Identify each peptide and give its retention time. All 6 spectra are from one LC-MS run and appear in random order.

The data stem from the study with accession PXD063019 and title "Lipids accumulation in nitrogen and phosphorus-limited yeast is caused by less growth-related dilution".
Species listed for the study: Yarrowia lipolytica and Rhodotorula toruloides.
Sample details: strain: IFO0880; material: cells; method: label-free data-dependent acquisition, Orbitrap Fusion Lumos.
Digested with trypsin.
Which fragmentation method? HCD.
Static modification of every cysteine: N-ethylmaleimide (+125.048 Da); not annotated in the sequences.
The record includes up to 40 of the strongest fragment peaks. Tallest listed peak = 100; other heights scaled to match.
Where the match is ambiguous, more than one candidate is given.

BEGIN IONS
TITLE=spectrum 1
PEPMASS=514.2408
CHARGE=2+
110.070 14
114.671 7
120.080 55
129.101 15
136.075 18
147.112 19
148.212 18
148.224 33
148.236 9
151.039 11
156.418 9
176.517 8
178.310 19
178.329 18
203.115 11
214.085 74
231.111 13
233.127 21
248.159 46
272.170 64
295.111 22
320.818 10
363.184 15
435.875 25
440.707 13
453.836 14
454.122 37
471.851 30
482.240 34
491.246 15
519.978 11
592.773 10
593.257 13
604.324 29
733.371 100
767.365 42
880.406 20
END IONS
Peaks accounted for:
ion	m/z
imm F	120.08
y1-H2O	129.10
y1	147.11
b2-CH4SO	231.11
y2	248.16
b2	295.11
y3	363.18
y7²⁺	440.71
precursor-CH4SO²⁺	482.24
y4	491.25
y5	604.32
y6	733.37
y7	880.41
Proposed peptide: FM(+15.99)ELQDTK
Estimated probability: 99%
Also possible: none
Eluted at 27.7 min

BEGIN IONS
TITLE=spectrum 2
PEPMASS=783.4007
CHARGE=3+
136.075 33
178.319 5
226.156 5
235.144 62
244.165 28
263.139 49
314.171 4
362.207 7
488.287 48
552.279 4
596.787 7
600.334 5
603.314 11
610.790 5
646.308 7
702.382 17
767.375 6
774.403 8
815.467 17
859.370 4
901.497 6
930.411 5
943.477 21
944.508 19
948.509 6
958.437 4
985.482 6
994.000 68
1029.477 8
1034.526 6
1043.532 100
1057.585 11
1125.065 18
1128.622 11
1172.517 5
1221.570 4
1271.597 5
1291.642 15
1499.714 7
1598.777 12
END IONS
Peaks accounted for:
ion	m/z
imm Y	136.08
y2-H2O	226.16
a2	235.14
y2	244.17
b2	263.14
int ALE	314.17
b3	362.21
y4	488.29
y5	603.31
b10²⁺	610.79
b11²⁺	646.31
y6	702.38
b13²⁺	767.38
y7	815.47
y16²⁺	943.48
y8	944.51
y17-NH3²⁺	985.48
y17²⁺	994.00
y18-H2O²⁺	1034.53
y18²⁺	1043.53
y9	1057.59
y19²⁺	1125.07
y10	1128.62
Proposed peptide: VYVTSQNHQYALELVDPFPK
Estimated probability: 99%
Also possible: none
Eluted at 75.2 min

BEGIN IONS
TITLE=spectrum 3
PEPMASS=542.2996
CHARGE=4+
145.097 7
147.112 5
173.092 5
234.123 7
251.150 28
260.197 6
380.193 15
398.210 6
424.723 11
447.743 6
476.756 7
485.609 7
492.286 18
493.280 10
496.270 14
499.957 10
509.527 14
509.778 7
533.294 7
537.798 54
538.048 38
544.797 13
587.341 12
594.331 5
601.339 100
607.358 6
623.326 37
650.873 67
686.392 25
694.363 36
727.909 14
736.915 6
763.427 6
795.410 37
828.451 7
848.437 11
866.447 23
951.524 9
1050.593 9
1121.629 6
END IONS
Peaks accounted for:
ion	m/z
int AT-CO	145.10
y1	147.11
int AT	173.09
b2	251.15
y2	260.20
b3	380.19
y7²⁺	398.21
y8-H2O²⁺	424.72
b8²⁺	447.74
y4	492.29
b4	493.28
b9²⁺	496.27
precursor-H2O⁴⁺	537.80
precursor-NH3⁴⁺	538.05
b10²⁺	544.80
b11²⁺	601.34
y5	623.33
b12²⁺	650.87
b13²⁺	686.39
y6	694.36
b14-H2O²⁺	727.91
b14²⁺	736.92
b15-H2O²⁺	763.43
y7	795.41
y16-H2O²⁺	828.45
y8-H2O	848.44
y8	866.45
Proposed peptide: LHELSTGRPPLVATAMTMLK
Estimated probability: 99%
Also possible: none
Eluted at 72.4 min

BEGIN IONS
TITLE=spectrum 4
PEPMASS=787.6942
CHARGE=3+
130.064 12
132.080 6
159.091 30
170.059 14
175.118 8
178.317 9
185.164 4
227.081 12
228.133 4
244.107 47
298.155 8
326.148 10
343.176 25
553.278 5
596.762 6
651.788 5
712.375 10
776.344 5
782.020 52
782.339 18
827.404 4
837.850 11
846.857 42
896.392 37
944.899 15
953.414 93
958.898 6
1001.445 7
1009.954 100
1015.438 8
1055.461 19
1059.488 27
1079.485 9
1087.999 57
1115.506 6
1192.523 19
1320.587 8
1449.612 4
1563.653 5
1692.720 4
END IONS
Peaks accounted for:
ion	m/z
imm W	159.09
y1	175.12
int IN	228.13
b2	244.11
b3	343.18
b5-NH3	553.28
y8²⁺	596.76
y9-H2O²⁺	651.79
y5	712.38
precursor-NH3³⁺	782.02
y11²⁺	782.34
y6	827.40
y12-H2O²⁺	837.85
y12²⁺	846.86
y13²⁺	896.39
y14-NH3²⁺	944.90
y14²⁺	953.41
y15-NH3²⁺	1001.45
y15²⁺	1009.95
y7	1055.46
y16²⁺	1059.49
y17-NH3²⁺	1079.49
y17²⁺	1088.00
y8	1192.52
y9	1320.59
y10	1449.61
y11	1563.65
y12	1692.72
Proposed peptide: WGVINVENEQHCDFNYLR
Estimated probability: 99%
Also possible: none
Eluted at 75.8 min

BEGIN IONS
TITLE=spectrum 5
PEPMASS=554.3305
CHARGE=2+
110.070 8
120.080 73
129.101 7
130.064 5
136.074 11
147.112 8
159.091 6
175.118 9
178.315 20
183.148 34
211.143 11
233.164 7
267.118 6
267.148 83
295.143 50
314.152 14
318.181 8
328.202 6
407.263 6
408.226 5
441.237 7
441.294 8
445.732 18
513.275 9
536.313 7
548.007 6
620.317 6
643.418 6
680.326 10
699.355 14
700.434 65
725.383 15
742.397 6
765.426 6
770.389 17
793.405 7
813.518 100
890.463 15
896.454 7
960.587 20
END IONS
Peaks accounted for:
ion	m/z
imm F	120.08
y1-H2O	129.10
y1	147.11
a2	267.15
b2	295.14
int FLG	318.18
y8²⁺	407.26
b3	408.23
y6	643.42
y7	700.43
y8	813.52
y9	960.59
Proposed peptide: FFLGQAALLK
Estimated probability: 99%
Also possible: none
Eluted at 77.9 min

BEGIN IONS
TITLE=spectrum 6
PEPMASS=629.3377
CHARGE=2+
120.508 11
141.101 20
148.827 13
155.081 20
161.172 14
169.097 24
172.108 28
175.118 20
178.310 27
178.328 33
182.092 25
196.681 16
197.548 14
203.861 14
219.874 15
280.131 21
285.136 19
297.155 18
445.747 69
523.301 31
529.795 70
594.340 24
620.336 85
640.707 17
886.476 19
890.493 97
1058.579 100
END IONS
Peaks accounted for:
ion	m/z
int AP-CO	141.10
int GP	155.08
int AP	169.10
a2	172.11
y1	175.12
b2-H2O	182.09
b3-NH3	280.13
b3	297.16
y9²⁺	445.75
y5	523.30
y11²⁺	529.80
y6	594.34
precursor-H2O²⁺	620.34
y9	890.49
y11	1058.58
Proposed peptide: QAPAPAQAGPPPR
Estimated probability: 99%
Also possible: none
Eluted at 23.7 min